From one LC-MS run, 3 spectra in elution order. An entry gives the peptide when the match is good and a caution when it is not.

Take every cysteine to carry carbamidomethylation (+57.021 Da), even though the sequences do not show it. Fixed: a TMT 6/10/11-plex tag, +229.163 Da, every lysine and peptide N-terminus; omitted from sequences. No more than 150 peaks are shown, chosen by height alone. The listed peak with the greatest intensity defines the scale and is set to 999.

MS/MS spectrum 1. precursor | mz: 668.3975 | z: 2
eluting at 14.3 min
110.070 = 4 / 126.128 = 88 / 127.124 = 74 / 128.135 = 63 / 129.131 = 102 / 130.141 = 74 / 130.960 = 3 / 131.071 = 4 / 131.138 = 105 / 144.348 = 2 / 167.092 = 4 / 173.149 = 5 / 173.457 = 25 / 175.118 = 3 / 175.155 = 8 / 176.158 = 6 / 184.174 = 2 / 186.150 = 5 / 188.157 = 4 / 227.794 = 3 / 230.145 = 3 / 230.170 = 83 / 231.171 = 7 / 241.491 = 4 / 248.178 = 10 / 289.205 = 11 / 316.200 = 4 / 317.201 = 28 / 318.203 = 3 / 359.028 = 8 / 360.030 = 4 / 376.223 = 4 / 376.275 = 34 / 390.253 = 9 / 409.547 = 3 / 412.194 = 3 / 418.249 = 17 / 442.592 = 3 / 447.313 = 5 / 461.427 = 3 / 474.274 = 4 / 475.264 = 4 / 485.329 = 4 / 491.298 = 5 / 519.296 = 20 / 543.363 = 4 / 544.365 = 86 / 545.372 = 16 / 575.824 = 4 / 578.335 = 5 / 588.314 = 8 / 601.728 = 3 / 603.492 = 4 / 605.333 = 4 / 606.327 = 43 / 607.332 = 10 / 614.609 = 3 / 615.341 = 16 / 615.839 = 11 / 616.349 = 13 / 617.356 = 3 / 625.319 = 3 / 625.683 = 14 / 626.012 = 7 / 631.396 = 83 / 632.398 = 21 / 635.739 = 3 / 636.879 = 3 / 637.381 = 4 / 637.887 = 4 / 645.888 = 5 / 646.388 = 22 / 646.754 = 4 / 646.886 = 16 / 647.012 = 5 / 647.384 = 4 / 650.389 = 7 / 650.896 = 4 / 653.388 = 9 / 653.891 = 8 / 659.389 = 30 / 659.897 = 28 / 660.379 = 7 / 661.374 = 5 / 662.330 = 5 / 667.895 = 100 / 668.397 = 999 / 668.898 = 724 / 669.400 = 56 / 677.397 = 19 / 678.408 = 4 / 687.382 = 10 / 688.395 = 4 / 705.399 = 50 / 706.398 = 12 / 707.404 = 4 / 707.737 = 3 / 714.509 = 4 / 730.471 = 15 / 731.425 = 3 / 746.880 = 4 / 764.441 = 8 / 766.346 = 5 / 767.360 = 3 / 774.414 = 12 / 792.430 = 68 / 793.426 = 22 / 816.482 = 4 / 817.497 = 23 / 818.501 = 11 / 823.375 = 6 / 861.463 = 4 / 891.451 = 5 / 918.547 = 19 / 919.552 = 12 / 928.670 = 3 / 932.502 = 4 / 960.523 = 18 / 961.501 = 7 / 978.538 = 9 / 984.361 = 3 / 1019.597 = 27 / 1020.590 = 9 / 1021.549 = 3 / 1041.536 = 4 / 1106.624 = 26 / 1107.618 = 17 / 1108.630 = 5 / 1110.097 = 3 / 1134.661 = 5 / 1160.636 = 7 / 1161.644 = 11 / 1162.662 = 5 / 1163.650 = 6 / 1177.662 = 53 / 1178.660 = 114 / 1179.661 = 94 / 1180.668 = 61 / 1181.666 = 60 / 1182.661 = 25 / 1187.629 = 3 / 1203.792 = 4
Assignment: none found

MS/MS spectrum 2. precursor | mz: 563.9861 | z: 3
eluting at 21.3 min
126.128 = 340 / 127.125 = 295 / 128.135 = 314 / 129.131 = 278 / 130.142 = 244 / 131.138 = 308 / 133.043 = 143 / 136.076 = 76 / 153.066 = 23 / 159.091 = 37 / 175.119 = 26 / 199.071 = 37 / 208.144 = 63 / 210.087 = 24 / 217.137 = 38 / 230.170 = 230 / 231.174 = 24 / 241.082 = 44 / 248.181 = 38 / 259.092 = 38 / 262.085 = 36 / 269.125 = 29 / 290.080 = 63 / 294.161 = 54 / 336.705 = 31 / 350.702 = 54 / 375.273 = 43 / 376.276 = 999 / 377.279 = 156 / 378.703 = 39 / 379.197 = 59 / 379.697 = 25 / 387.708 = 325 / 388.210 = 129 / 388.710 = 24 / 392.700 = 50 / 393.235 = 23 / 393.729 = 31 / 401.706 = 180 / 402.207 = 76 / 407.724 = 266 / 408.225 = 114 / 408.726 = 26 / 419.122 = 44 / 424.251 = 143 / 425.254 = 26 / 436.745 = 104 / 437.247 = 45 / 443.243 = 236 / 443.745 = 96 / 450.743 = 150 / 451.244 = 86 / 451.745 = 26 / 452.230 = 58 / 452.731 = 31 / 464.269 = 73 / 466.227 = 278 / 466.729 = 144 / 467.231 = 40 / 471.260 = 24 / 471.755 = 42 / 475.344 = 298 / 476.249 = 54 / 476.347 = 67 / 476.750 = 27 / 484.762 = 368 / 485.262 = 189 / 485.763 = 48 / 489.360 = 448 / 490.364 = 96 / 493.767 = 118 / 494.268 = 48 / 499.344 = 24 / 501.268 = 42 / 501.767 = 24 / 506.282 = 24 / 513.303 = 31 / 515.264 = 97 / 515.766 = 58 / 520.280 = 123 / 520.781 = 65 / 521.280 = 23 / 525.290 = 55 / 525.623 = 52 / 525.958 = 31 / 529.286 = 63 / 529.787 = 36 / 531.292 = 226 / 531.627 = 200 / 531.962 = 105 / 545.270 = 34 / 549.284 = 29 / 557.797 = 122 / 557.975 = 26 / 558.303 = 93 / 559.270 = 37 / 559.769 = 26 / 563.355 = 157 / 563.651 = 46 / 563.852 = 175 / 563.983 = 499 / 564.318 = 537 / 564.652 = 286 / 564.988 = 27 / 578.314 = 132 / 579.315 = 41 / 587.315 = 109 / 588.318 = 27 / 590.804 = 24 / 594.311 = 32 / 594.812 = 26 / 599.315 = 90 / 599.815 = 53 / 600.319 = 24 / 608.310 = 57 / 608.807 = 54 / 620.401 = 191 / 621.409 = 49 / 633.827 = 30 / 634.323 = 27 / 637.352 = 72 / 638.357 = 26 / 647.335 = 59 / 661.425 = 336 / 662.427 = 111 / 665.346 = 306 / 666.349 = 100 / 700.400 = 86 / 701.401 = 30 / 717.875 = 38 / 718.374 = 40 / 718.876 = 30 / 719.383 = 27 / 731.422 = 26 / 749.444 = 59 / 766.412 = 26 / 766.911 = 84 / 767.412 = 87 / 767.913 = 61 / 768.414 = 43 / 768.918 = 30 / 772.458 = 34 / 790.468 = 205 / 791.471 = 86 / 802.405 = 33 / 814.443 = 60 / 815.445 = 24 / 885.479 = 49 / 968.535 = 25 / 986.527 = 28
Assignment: unidentified

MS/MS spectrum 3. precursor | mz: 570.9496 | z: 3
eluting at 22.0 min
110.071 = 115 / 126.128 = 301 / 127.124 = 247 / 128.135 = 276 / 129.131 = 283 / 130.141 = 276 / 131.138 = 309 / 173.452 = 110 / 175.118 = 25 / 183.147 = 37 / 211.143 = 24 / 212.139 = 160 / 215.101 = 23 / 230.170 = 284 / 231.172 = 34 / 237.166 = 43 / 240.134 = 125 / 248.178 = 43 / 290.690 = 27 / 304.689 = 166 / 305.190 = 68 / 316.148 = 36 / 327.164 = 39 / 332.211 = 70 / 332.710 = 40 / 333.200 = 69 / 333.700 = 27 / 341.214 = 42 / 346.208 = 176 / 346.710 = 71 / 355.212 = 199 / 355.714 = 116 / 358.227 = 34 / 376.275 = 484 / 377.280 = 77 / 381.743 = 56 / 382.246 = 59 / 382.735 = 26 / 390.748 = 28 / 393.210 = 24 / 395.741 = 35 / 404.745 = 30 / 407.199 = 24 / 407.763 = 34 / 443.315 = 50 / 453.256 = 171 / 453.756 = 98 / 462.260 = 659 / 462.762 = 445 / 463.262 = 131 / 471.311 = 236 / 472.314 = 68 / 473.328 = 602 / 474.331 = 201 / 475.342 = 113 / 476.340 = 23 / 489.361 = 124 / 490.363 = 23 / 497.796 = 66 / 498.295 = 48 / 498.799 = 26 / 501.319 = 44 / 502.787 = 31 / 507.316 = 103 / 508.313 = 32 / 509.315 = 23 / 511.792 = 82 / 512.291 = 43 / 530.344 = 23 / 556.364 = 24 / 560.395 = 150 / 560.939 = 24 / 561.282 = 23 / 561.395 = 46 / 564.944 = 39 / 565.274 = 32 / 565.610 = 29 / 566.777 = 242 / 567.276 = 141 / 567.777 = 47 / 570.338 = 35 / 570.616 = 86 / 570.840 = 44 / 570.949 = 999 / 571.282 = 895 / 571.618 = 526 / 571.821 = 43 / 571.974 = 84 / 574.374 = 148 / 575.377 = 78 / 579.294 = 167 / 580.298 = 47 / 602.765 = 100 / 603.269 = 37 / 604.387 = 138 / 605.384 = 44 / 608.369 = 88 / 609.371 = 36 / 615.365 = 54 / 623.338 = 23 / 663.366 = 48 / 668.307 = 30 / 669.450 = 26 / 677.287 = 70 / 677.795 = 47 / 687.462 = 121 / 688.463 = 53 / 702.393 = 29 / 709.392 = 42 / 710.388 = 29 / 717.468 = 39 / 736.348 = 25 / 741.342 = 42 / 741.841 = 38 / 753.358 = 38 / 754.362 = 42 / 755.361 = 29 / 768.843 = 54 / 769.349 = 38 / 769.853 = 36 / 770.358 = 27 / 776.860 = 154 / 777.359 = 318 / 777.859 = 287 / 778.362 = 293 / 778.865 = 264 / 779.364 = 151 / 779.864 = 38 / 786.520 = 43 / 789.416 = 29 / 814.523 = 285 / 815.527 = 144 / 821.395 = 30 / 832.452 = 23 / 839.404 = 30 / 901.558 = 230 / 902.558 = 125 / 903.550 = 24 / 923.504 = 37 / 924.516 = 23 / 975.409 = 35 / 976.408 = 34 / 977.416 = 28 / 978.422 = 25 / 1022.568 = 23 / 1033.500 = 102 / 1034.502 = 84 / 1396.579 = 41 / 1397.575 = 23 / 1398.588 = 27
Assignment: unassigned
A peptide near this m/z would explain some peaks: AGIHTVDVLTPK, 3+, precursor 570.35. Ions: b2+ 358.227, y1+ 376.275, b3+ 471.311, y2+ 473.328, y3+ 574.374, b4+ 608.369, y4+ 687.462, y6+ 901.558

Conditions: The sample derives from Arabidopsis thaliana. Sample details: material: seedling. The digest was prepared with trypsin. Spectra from Q Exactive, fragmentation method HCD.